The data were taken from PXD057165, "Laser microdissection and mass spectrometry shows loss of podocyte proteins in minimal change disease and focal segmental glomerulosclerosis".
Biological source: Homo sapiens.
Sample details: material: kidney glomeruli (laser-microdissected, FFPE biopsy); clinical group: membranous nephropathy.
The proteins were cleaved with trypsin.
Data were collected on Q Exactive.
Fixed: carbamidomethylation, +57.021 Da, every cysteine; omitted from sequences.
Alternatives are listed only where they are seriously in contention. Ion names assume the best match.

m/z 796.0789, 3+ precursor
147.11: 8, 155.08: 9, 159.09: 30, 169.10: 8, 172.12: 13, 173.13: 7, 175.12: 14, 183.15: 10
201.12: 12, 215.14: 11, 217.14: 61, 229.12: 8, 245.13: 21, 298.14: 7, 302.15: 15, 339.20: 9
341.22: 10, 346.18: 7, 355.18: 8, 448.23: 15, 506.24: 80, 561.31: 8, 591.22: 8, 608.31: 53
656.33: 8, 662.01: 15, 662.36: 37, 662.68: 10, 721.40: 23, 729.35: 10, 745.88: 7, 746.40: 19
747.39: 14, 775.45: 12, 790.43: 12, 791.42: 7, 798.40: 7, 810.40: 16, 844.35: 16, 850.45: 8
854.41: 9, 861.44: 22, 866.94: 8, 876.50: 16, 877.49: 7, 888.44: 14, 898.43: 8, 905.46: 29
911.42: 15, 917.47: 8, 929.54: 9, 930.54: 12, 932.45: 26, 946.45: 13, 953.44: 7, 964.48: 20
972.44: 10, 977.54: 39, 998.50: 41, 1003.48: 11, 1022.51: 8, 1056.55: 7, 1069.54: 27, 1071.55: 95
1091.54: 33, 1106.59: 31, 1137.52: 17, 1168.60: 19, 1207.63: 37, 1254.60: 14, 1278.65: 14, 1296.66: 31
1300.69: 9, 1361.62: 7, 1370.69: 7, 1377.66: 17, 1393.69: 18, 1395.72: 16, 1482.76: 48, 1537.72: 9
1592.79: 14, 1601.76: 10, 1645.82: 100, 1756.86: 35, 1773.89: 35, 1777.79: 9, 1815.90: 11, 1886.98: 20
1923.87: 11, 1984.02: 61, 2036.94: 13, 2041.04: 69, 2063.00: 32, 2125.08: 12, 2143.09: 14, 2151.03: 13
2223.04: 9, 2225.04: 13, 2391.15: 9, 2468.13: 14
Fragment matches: y1 (175.12) | y8 (861.44) | y9 (998.50) | y10 (1069.54) | y11 (1168.60) | y12 (1296.66) | y13 (1395.72) | y14 (1482.76) | y15 (1645.82) | y16 (1773.89) | y17 (1886.98) | y18 (1984.02) | y19 (2041.04) | y20++ (1071.55) | b2 (245.13) | b3 (346.18) | b20 (2125.08) | y12-H2O (1278.65) | y16-NH3 (1756.86) | a2 (217.14) | int. PLQ (339.20)
Likeliest peptide: MITGPLQYSVQVAHDNTVVASR
Confidence: 99%
Matched intensity: 39%; Backbone bonds with an ion: 15 of 21; From protein: Secretory phospholipase A2 receptor (PLA2R1, Q13018); Position in protein: 121-142; Precursor neutral mass: 2385.215 Da